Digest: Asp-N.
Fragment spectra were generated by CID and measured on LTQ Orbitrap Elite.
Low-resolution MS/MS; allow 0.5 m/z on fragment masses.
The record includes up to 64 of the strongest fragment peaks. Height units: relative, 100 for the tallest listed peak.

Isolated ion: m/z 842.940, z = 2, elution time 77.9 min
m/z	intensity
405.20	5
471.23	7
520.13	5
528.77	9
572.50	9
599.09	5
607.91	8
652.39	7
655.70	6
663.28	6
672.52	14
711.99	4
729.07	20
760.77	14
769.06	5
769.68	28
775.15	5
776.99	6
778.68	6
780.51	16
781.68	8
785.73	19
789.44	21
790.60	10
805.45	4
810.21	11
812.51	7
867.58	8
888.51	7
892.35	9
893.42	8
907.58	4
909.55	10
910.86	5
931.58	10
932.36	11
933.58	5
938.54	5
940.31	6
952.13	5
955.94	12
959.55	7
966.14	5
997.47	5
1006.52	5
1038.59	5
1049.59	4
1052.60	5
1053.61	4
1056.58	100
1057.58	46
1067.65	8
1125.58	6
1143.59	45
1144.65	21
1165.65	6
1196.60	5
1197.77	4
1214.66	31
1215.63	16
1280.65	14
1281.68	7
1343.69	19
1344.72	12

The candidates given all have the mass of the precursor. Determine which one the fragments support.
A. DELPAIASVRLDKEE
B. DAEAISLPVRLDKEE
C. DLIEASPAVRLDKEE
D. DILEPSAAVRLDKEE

Best fit: C

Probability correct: 0.99
Peaks accounted for:
| m/z | ion |
|---|---|
| 405.20 | y3 |
| 471.23 | b4 |
| 528.77 | y9 2+ |
| 572.50 | y10 2+ |
| 607.91 | y11 2+ |
| 672.52 | y12 2+ |
| 729.07 | y13 2+ |
| 769.68 | b14 2+ |
| 785.73 | y14 2+ |
| 789.44 | y6 |
| 790.60 | y6 isotope |
| 888.51 | y7 |
| 959.55 | y8 |
| 1038.59 | y9-H2O |
| 1052.60 | b10 |
| 1053.61 | b10 isotope |
| 1056.58 | y9 |
| 1057.58 | y9 isotope |
| 1125.58 | y10-H2O |
| 1143.59 | y10 |
| 1144.65 | y10 isotope |
| 1165.65 | b11 |
| 1196.60 | y11-H2O |
| 1197.77 | y11-H2O isotope |
| 1214.66 | y11 |
| 1215.63 | y11 isotope |
| 1280.65 | b12 |
| 1281.68 | b12 isotope |
| 1343.69 | y12 |
| 1344.72 | y12 isotope |